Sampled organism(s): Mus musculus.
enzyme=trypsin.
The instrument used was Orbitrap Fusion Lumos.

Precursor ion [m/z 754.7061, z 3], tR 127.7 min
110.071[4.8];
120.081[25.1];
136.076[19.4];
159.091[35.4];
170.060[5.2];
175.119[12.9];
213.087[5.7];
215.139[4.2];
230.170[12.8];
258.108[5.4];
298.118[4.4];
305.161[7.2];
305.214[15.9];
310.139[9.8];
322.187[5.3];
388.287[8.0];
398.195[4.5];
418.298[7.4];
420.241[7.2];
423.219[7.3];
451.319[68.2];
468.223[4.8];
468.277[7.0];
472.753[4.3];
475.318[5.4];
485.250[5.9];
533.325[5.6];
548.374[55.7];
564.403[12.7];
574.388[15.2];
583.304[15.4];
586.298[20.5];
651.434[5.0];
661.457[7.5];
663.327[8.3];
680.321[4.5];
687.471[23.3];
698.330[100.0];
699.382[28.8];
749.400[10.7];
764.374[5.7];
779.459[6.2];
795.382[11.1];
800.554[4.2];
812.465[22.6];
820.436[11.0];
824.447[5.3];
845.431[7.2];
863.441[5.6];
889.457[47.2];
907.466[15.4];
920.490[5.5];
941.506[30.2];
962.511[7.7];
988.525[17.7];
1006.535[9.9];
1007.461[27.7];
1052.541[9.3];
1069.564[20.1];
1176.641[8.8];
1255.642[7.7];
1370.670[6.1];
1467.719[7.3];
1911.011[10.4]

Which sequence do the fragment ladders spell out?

Precursor (3+) at m/z 754.7061: neutral mass 2261.096 Da.

y-ion ladder, read starting at the C-terminus, from H2O plus a proton (19.018):
y1 175.119: +156.101 = R
y2 322.187: +147.068 = F
y3 485.250: +163.063 = Y
y4 586.298: +101.048 = T
y5 699.382: +113.084 = L/I
y6 812.465: +113.083 = L/I
y7 941.506: +129.041 = E
y8 1069.564: +128.058 = Q
y9 1255.642: +186.078 = W
y10 1370.670: +115.028 = D
y11 1467.719: +97.049 = P
Between the last y ion and the whole peptide (MH+): 794.38 = a gap of unknown composition

Here is the b series, read from the N-terminus and starting from a proton (1.007):
b1 468.277: +467.270 = Y with the terminal +304.21
b2 583.304: +115.027 = D
b3 698.330: +115.026 = D
b4 795.382: +97.052 = P
b6 1007.461: +212.079 = tentatively D + P, order unknown

The assignment is (+304.21)-YDDPPDWQEILTYFR, and calculation gives its mass as 2261.097 Da. The ladders do not distinguish L from I.

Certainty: high, 99%
Peak identities: 120.081 (imm. F), 136.076 (imm. Y), 159.091 (imm. W), 175.119 (y1+), 213.087 (internal-DP), 215.139 (internal-LT), 258.108 (internal-QE), 305.161 (y2-NH3+), 305.214 (tag ion), 310.139 (internal-DPP), 322.187 (y2+), 468.223 (y3-NH3+), 468.277 (b1+), 485.250 (y3+), 583.304 (b2+), 586.298 (y4+), 680.321 (b3-H2O+), 698.330 (b3+), 699.382 (y5+), 795.382 (b4+), 812.465 (y6+), 941.506 (y7+), 1007.461 (b6+), 1052.541 (y8-NH3+), 1069.564 (y8+), 1255.642 (y9+), 1370.670 (y10+), 1467.719 (y11+)